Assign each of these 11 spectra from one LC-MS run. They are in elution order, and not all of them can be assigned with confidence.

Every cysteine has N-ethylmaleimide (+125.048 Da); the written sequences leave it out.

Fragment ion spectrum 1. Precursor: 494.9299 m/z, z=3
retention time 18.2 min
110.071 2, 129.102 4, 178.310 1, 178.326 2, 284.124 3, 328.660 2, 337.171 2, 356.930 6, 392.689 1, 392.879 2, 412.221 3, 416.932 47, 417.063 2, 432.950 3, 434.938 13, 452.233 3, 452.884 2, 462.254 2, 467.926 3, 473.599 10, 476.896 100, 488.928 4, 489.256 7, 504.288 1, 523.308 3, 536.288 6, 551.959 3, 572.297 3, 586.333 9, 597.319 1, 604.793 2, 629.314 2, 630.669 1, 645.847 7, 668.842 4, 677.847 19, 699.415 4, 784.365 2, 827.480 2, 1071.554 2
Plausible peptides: {"KPGEPM[Oxidation]QLARPDK": "85%"}
Calculated monoisotopic mass: 1481.7660 Da
Assigned peaks: 677.85 is y12++ | 473.60 is precursor-CH4SO+++ | 586.33 is y5+ | 489.26 is precursor-NH3+++ | 645.85 is y12-CH4SO++ | 536.29 is y9++ | 668.84 is b12++ | 699.42 is y6+ | 488.93 is precursor-H2O+++ | 129.10 is y1-H2O+ | 452.23 is y12+++ | 412.22 is b4+ | 284.12 is PGE internal | 827.48 is y7+ | 629.31 is y11++ | 784.37 is b7+ | 328.66 is b6++ | 1071.55 is y9+ | 392.69 is b7++ | 504.29 is y9-CH4SO++ | 597.32 is y11-CH4SO++

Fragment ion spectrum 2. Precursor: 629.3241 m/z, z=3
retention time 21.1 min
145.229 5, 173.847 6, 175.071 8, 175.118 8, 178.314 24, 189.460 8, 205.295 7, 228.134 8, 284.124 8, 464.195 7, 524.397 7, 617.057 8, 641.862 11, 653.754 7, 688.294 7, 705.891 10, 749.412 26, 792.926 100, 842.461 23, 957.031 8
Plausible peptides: {"DSVSSQASRPESPKPSVK": "90%"}
Calculated monoisotopic mass: 1884.9541 Da
Assigned peaks: 792.93 is y15++ | 749.41 is y14++ | 842.46 is y16++ | 641.86 is y12++ | 705.89 is y13++ | 175.07 is a2+ | 284.12 is b3-H2O+

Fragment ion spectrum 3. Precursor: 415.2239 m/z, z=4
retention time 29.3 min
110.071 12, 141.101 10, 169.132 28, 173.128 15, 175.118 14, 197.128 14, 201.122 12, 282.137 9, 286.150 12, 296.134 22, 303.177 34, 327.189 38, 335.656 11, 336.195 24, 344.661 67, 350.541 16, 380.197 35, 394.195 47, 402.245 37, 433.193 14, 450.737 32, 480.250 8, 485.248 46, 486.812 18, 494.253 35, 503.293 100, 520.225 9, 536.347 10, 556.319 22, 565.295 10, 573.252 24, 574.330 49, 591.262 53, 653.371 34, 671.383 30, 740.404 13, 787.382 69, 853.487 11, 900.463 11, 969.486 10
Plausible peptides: {"SAHHSAPVLSPATVQR": "99%"}
Calculated monoisotopic mass: 1656.8696 Da
Assigned peaks: 503.29 is y4+ | 787.38 is b8+ | 344.66 is b7++ | 591.26 is b6+ | 574.33 is y5+ | 394.20 is b8++ | 485.25 is b10-H2O++ | 327.19 is y6-H2O++ | 402.25 is y3+ | 494.25 is b10++ | 303.18 is y2+ | 653.37 is y6-H2O+ | 450.74 is b9++ | 671.38 is y6+ | 169.13 is PV-CO internal | 336.20 is y6++ | 573.25 is b6-H2O+ | 296.13 is b3+ | 556.32 is y5-H2O+ | 173.13 is LS-CO internal | 433.19 is b4+ | 175.12 is y1+ | 197.13 is PV internal | 740.40 is y7-H2O+ | 201.12 is LS internal | 286.15 is y2-NH3+ | 110.07 is imm. H | 335.66 is b7-H2O++ | 900.46 is b9+ | 853.49 is y8-H2O+ | 969.49 is b10-H2O+ | 520.23 is b5+

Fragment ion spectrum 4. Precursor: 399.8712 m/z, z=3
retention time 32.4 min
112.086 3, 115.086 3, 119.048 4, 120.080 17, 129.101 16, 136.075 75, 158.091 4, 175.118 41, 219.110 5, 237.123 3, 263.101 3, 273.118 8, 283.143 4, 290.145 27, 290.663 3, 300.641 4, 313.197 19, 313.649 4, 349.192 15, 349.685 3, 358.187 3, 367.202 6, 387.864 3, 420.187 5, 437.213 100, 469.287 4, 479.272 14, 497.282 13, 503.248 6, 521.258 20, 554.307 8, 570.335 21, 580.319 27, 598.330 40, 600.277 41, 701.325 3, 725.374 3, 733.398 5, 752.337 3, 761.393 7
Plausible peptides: {"GVRPSTYFDR": "99%"}
Calculated monoisotopic mass: 1196.5938 Da
Assigned peaks: 437.21 is y3+ | 136.08 is imm. Y | 175.12 is y1+ | 600.28 is y4+ | 598.33 is b6+ | 580.32 is b6-H2O+ | 290.15 is y2+ | 570.34 is a6+ | 521.26 is y8++ | 313.20 is b3+ | 120.08 is imm. F | 129.10 is a2+ | 479.27 is b5-H2O+ | 497.28 is b5+ | 273.12 is y2-NH3+ | 761.39 is b7+ | 733.40 is a7+ | 219.11 is y3++ | 420.19 is y3-NH3+ | 469.29 is a5+ | 158.09 is y1-NH3+ | 300.64 is y4++ | 701.33 is y5+ | 263.10 is FD internal | 290.66 is b6-H2O++ | 112.09 is imm. R-NH3

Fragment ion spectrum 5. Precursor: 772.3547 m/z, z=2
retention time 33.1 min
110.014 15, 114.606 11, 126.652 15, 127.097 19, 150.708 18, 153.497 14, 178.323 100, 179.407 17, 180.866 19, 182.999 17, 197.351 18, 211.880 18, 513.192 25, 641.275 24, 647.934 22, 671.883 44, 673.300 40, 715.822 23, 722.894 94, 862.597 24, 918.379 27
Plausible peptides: unassigned

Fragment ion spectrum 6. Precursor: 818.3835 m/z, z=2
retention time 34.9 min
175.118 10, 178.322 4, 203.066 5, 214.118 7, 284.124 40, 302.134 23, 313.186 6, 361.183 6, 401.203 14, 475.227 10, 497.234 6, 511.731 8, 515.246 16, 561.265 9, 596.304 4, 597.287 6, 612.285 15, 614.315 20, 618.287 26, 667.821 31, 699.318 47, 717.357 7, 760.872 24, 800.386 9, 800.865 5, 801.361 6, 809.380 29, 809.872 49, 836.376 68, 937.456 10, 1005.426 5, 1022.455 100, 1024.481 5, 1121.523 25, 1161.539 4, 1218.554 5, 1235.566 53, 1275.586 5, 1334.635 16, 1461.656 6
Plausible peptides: {"DSVVNVWHSHNGER": "99%"}
Calculated monoisotopic mass: 1634.7550 Da
Assigned peaks: 1022.46 is y8+ | 836.38 is y7+ | 1235.57 is y10+ | 809.87 is precursor-NH3++ | 699.32 is y6+ | 284.12 is b3-H2O+ | 667.82 is y11++ | 809.38 is precursor-H2O++ | 618.29 is y10++ | 1121.52 is y9+ | 760.87 is y13++ | 302.13 is b3+ | 614.32 is b6+ | 1334.64 is y11+ | 515.25 is b5+ | 612.29 is y5+ | 401.20 is b4+ | 937.46 is b8+ | 475.23 is y4+ | 175.12 is y1+ | 561.27 is y9++ | 511.73 is y8++ | 717.36 is y12++ | 214.12 is VN internal | 361.18 is y3+ | 313.19 is VVN internal | 597.29 is b6-NH3+ | 497.23 is b5-H2O+ | 1461.66 is b13+ | 203.07 is b2+ | 1005.43 is y8-NH3+ | 1024.48 is b9+ | 1275.59 is b11+ | 596.30 is b6-H2O+ | 1161.54 is b10+

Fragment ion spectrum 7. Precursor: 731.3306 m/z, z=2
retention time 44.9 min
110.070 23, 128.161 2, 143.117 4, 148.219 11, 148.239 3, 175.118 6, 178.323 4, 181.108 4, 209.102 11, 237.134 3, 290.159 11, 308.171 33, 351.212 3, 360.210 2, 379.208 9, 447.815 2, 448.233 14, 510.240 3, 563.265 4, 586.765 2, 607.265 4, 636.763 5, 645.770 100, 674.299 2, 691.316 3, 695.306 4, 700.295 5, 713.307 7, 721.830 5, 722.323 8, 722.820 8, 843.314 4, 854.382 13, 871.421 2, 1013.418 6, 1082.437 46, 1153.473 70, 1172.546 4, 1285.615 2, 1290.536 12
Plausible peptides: no peptide assigned

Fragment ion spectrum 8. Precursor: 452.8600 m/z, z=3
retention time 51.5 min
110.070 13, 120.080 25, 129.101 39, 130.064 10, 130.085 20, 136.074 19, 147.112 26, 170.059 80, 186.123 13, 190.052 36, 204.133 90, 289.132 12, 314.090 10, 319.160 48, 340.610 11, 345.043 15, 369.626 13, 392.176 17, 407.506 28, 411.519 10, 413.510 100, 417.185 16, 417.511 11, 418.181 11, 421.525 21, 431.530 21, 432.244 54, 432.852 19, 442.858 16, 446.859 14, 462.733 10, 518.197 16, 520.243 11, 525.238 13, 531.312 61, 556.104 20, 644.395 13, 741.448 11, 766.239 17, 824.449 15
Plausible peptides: unidentified

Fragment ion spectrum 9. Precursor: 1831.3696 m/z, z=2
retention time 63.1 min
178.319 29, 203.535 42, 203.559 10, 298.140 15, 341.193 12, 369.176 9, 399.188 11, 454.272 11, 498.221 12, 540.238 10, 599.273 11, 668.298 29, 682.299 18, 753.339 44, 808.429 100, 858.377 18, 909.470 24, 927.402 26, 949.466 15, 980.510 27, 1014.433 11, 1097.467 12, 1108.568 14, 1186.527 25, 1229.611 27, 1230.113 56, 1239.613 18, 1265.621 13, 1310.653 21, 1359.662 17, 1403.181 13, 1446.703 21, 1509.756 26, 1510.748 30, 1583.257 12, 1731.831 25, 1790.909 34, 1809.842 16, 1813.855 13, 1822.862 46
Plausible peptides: {"[Acetyl]-SAPAETTASSSTAPADQQQPAIAQAMQATPQELGHK": "90%"}
Calculated monoisotopic mass: 3660.7326 Da
Species: Rhodotorula toruloides
Assigned peaks: 808.43 is y7+ | 1230.11 is y23++ M+1 | 1822.86 is precursor-NH3++ | 753.34 is b8-H2O+ | 1790.91 is y17+ | 1510.75 is y14+ M+1 | 668.30 is PADQQQ internal | 980.51 is y9+ | 1229.61 is y23++ | 1509.76 is y14+ | 927.40 is b10-H2O+ | 1186.53 is b13-H2O+ | 909.47 is y8+ | 1310.65 is y12+ | 858.38 is b9+ | 1239.61 is y11+ | 682.30 is b7-H2O+ | 298.14 is b3+ | 1108.57 is y10+ | 341.19 is y3+ | 498.22 is b5+ | 599.27 is b6+ | 454.27 is y4+ | 1014.43 is b11-H2O+ | 399.19 is PAET internal | 540.24 is PADQQ internal | 369.18 is b4+

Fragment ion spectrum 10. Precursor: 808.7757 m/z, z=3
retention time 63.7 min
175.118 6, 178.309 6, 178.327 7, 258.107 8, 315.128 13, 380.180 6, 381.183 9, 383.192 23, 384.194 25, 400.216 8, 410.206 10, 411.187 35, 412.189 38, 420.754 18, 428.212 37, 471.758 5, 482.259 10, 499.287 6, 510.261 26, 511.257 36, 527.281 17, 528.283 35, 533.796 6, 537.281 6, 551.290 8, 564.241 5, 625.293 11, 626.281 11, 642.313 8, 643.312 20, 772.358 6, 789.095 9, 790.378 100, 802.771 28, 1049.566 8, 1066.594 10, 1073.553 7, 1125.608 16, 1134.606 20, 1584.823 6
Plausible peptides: {"RPVIYAGQGMLATPEGPELLRR": "90%"}
Calculated monoisotopic mass: 2423.3107 Da
Assigned peaks: 802.77 is precursor-H2O+++ | 1134.61 is y21++ | 420.75 is y7++ | 1125.61 is b21++ | 1066.59 is y9+ | 1049.57 is y9-NH3+ | 1073.55 is b10+ | 175.12 is y1+ | 533.80 is y9++ | 537.28 is b10++ | 1584.82 is b15+ | 471.76 is b9++

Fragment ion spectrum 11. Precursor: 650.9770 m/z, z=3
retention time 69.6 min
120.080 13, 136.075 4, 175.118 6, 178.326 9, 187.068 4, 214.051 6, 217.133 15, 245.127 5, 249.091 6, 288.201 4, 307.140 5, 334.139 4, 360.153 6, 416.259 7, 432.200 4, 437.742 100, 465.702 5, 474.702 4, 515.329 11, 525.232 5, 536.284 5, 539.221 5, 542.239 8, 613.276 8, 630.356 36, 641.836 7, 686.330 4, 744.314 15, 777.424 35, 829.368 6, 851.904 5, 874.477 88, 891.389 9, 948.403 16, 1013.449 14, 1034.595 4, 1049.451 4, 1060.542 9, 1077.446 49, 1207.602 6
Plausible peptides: {"TM[Oxidation]VGHAMFGEPFDVQLR": "99%"}
Calculated monoisotopic mass: 1949.9128 Da
Assigned peaks: 437.74 is y7++ | 874.48 is y7+ | 1077.45 is b10+ | 630.36 is y5+ | 777.42 is y6+ | 948.40 is b9+ | 744.31 is b7+ | 217.13 is PF-CO internal | 1013.45 is b10-CH4SO+ | 120.08 is imm. F | 515.33 is y4+ | 891.39 is b8+ | 1060.54 is y9+ | 613.28 is b6+ | 542.24 is b5+ | 416.26 is y3+ | 360.15 is PFD internal | 175.12 is y1+ | 1207.60 is y10+ | 249.09 is b2+ | 539.22 is b10++ | 465.70 is b9-H2O++ | 307.14 is b6++ | 245.13 is PF internal | 474.70 is b9++ | 334.14 is FGE internal | 1049.45 is a10+ | 288.20 is y2+

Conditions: Species in the dataset: Yarrowia lipolytica and Rhodotorula toruloides. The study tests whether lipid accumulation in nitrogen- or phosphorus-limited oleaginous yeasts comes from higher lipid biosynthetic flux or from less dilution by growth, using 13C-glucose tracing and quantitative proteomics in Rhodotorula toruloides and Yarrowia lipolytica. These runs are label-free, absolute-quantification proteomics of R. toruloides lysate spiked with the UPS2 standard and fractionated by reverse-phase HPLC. Sample conditions: strain: IFO0880; material: cells; method: label-free data-dependent acquisition, Orbitrap Fusion Lumos. Enzymatic digestion was performed using trypsin. Precursors were fragmented using HCD.